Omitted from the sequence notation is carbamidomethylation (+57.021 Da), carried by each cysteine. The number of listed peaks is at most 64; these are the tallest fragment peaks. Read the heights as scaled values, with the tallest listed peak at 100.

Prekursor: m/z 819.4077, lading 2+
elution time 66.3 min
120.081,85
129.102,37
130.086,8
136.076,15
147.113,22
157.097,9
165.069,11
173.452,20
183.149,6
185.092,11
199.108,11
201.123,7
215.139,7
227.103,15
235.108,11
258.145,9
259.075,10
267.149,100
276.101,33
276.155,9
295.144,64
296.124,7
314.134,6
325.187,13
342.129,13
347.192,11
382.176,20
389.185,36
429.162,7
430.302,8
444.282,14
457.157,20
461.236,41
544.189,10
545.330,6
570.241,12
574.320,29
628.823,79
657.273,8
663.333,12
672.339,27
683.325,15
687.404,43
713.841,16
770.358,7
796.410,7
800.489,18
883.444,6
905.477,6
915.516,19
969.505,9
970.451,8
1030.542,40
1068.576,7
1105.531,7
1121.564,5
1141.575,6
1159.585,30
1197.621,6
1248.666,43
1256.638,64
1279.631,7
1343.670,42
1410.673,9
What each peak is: 120.081 [imm F] | 129.102 [y1-H2O] | 130.086 [y1-NH3] | 147.113 [y1] | 157.097 [internal-SP-CO] | 185.092 [internal-SP] | 199.108 [internal-PE-CO] | 227.103 [internal-PE] | 235.108 [internal-FS] | 258.145 [y2-H2O] | 267.149 [a2] | 276.155 [y2] | 295.144 [b2] | 296.124 [internal-SPE-H2O] | 314.134 [internal-SPE] | 342.129 [internal-PED] | 347.192 [y3] | 382.176 [b3] | 429.162 [internal-SPED] | 457.157 [internal-PEDD] | 461.236 [y4] | 570.241 [internal-PEDDI] | 574.320 [y5] | 628.823 [y11 2+] | 663.333 [y12-H2O 2+] | 672.339 [y12 2+] | 683.325 [internal-PEDDIL] | 687.404 [y6] | 800.489 [y7] | 915.516 [y8] | 1030.542 [y9] | 1141.575 [y10-H2O] | 1159.585 [y10] | 1256.638 [y11] | 1343.670 [y12]
Proposed sequence: FFSPEDDILINAEK, confident, 99%
Mods: none
Calculated mass: 1636.7985 Da
Mass error: +1.5 ppm
Explained intensity: 73%
Backbone bonds with an ion: 12 of 13
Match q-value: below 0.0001
From protein: Bacteriophage T5 Orf172 DNA-binding domain-containing protein (SMUL_2941, A0AA86AQP5)
Position in protein: 168-181
Residues the ladder does not order: none
Likely interfering peptide: LGLSAEVNYFTPISK, charge 2, m/z 819.94; its peaks: 444.282 [y4] | 545.330 [y5] | 969.505 [y8] | 1068.576 [y9] | 1197.621 [y10]

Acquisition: Species listed for the study: Sulfurospirillum multivorans and Sulfurospirillum cavolei NBRC 109482. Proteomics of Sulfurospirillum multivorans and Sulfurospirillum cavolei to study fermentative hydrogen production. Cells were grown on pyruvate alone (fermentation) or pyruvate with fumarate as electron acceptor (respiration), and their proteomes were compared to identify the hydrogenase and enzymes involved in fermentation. Recorded for this sample: material: cells; extract: crude extract, short SDS gel cleanup. Digestion enzyme: trypsin. For these measurements the instrument was Orbitrap Fusion and fragmentation was done by HCD.